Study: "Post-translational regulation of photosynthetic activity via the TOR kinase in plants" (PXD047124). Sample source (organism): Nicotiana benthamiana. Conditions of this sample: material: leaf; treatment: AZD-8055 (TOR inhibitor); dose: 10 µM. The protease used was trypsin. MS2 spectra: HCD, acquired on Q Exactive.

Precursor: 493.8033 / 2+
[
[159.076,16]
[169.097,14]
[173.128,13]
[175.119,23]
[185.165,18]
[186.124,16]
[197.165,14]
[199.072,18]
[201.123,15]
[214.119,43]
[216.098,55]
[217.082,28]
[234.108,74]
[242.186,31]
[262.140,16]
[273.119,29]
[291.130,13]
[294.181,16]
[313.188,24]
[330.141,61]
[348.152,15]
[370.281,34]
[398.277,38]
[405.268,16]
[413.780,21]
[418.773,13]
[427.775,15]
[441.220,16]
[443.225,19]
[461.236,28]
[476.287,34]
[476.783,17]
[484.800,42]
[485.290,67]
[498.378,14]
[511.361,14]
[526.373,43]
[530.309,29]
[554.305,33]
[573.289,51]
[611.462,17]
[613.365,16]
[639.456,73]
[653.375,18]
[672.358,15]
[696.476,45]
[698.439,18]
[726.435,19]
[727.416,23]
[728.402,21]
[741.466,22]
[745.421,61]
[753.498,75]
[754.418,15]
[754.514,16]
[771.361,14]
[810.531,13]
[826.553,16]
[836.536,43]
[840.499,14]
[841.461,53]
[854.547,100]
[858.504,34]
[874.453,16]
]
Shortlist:
1. KLKGVLGGTN | 99%
Modifications: none | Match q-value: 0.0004 | Measured neutral mass: 985.592 Da | Residues whose order the peaks leave open: G4-V5
Explained peaks: 854.547 is b9, 753.498 is b8, 234.108 is y2, 639.456 is b6, 485.290 is precursor-NH3++, 330.141 is y4-H2O, 745.421 is y8, 216.098 is y2-H2O, 696.476 is b7, 836.536 is b9-H2O, 526.373 is b5, 484.800 is precursor-H2O++, 398.277 is internal LKGV, 858.504 is y9, 370.281 is b3, 242.186 is b2, 273.119 is y3-H2O, 461.236 is y5, 217.082 is y2-NH3, 727.416 is y8-H2O, 443.225 is y5-H2O, 611.462 is a6, 159.076 is internal GT, 826.553 is a9, 186.124 is internal KG, 427.775 is b9++, 348.152 is y4, 498.378 is a5, 840.499 is y9-H2O, 418.773 is b9-H2O++, 291.130 is y3
Looks chimeric with: FSTVIHER, 2+, precursor 494.76. Ions: 175.119 is y1, 441.220 is y3, 554.305 is y4, 653.375 is y5, 754.418 is y6